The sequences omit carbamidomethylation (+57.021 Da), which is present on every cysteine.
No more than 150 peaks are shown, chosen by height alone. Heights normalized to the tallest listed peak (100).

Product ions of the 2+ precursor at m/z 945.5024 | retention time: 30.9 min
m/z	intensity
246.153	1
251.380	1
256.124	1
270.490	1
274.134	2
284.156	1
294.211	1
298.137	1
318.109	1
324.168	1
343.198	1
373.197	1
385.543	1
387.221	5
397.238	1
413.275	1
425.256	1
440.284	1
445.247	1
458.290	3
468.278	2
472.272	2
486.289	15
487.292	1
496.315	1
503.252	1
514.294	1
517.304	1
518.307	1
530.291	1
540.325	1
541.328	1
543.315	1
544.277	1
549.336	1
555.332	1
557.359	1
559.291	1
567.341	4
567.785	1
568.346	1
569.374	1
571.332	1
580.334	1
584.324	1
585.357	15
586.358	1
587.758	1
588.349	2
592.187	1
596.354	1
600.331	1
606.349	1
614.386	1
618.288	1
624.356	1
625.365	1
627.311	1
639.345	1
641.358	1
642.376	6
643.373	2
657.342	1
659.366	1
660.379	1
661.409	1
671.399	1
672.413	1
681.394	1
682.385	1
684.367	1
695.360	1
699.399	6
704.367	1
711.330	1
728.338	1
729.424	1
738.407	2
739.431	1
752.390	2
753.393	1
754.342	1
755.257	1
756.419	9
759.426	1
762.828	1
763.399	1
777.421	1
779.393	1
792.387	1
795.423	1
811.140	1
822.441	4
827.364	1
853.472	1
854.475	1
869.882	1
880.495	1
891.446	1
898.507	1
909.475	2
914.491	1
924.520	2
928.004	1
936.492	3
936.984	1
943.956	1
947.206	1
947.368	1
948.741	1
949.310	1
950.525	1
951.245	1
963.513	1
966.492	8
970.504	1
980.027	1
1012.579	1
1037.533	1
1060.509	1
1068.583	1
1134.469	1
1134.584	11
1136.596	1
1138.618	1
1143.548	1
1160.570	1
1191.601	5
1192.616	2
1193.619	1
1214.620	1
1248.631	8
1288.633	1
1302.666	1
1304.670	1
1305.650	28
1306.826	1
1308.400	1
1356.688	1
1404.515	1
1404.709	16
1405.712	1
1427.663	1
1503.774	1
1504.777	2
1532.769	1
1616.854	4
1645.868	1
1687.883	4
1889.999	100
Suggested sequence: TTALVVGGGPAGSYAASALAR
P(correct): 0.99
Mods: none; Elemental formula: C82H136N24O27; Calculated mass: 1889.0007 Da; Precursor mass error: -5.5 ppm; Share of listed intensity explained: 81%; Bond coverage: 15 of 20
Ions assigned: y2 246.153, b3-18 256.124, b3 274.134, int. ASAL 343.198, b4 387.221, b5-18 468.278, b5 486.289, b5 iso1 487.292, y5 517.304, a6 557.359, y12-17^2+ 559.291, b6-18 567.341, y12^2+ 567.785, b6-18 iso1 568.346, b6 585.357, b6 iso1 586.358, y6 588.349, a7 614.386, b7-18 624.356, b7-18 iso1 625.365, y7-18 641.358, b7 642.376, a8 671.399, b8-18 681.394, b8 699.399, b9-18 738.407, y17^2+ 752.390, b9 756.419, y8 822.441, b10 853.472, b10 iso1 854.475, y9-18 891.446, y9 909.475, b11 924.520, precursor-18^2+ 936.492, b12-18 963.513, y10 966.492, y11 1037.533, y12 1134.584, y13 1191.601, y14 1248.631, y15-17 1288.633, b15 1302.666, y15 1305.650, y16 1404.709, y16 iso1 1405.712, y17 1503.774, y18 1616.854, y19 1687.883, precursor 1889.999

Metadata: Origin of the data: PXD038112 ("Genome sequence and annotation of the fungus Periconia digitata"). The material is from Periconia digitata. Experimental condition: strain: Y3 (CNCM I-4278); material: mycelium. Peptides were produced with trypsin as the protease. The instrument used was timsTOF Pro.